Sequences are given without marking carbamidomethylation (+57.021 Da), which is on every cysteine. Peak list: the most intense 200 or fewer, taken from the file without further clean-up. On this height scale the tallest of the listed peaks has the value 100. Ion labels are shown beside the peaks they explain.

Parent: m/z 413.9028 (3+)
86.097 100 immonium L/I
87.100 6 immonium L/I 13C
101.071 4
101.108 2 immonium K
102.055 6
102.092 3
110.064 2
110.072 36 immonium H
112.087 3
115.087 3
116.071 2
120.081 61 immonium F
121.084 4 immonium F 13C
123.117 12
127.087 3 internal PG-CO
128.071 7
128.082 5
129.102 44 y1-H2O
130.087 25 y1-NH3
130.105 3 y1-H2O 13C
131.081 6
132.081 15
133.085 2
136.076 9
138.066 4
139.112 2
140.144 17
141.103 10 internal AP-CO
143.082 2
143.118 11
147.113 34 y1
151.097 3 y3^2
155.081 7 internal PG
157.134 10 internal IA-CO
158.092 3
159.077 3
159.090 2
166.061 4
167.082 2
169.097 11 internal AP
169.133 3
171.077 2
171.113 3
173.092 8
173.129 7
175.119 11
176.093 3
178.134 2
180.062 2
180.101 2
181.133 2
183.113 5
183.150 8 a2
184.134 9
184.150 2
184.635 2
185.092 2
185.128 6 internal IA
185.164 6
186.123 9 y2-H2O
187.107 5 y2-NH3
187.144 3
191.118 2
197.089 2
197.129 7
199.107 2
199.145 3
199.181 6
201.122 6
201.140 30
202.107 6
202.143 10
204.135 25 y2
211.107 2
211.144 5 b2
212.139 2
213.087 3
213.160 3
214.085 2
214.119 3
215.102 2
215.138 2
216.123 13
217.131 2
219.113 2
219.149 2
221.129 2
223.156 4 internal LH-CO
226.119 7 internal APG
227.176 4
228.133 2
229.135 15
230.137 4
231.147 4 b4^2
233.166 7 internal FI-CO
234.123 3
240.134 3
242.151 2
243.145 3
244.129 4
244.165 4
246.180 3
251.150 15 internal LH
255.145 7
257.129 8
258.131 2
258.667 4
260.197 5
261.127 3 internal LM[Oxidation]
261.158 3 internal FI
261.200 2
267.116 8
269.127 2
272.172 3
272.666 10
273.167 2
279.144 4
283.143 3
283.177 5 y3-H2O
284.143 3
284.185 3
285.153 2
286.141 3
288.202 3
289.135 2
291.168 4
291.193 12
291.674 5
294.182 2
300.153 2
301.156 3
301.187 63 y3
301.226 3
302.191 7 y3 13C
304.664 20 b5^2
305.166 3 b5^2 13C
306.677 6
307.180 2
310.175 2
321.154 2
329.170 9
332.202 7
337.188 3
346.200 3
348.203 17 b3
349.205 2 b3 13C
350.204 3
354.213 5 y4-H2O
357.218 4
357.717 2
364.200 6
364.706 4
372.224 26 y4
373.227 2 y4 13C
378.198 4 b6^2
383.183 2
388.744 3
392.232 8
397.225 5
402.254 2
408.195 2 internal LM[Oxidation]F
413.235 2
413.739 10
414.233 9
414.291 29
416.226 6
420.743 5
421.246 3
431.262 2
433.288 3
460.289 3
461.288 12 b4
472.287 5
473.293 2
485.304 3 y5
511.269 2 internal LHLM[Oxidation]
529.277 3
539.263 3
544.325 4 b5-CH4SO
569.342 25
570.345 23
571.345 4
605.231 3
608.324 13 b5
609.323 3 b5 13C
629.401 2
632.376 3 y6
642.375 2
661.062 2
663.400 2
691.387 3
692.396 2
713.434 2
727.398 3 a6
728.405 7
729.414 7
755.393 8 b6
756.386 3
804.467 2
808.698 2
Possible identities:
1. PLHLM[Oxidation]FIAPGK: very high
Modifications: oxidation on M5; Calculated mass: 1238.6846 Da; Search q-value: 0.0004; From protein: Tyrosine--tRNA ligase (yars-1, G5ED95); Location: 403-413; Neutral mass: 1238.687 Da; Order not fixed by the main ion series: P1-L2

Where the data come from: The study's record names Caenorhabditis elegans and Homo sapiens. enzyme=trypsin. The instrument was Q Exactive HF, and the fragmentation method was HCD.